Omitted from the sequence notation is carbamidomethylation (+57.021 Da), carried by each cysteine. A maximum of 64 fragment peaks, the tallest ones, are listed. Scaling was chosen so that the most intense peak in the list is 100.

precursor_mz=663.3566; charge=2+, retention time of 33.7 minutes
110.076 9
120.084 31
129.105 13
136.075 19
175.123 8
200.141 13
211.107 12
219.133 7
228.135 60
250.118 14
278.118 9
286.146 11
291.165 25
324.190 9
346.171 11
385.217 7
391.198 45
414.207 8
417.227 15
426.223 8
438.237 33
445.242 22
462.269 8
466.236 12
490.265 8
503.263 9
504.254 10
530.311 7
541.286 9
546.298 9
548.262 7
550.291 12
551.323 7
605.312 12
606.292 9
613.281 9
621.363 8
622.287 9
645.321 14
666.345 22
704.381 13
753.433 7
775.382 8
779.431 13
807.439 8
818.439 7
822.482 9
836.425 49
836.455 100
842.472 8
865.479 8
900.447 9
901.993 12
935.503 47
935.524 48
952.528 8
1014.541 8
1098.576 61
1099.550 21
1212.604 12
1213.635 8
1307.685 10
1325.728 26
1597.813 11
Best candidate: INYVGIDIFSGK, near certain, 99%
Elemental formula: C62H96N14O18 | Calculated monoisotopic mass: 1324.7027 Da | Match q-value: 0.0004 | Measured neutral mass: 1324.699 Da | Order taken from the database: S10-K12
Fragment matches: 120.08: immonium F, 136.08: immonium Y, 200.14: a2, 211.11: b2-NH3, 228.14: b2, 291.17: y3, 391.20: b3, 438.24: y4, 462.27: a4, 490.27: b4, 541.29: y10-NH3++, 551.32: y5, 666.35: y6, 779.43: y7, 818.44: y8-H2O, 836.46: y8, 935.52: y9, 1098.58: y10, 1212.60: y11

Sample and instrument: The origin of the sample is Taenia hydatigena. The study compares the proteomes of two parts of the larval cyst (Cysticercus tenuicollis) of the canine tapeworm Taenia hydatigena: the scolex (CS) and the cyst without the scolex (CWS). The cysts were collected from the mesentery of slaughtered sheep and profiled by label-free LC-MS/MS, with selected proteins validated by Western blotting. The protein sample was treated with trypsin for digestion. Spectra from TripleTOF 5600.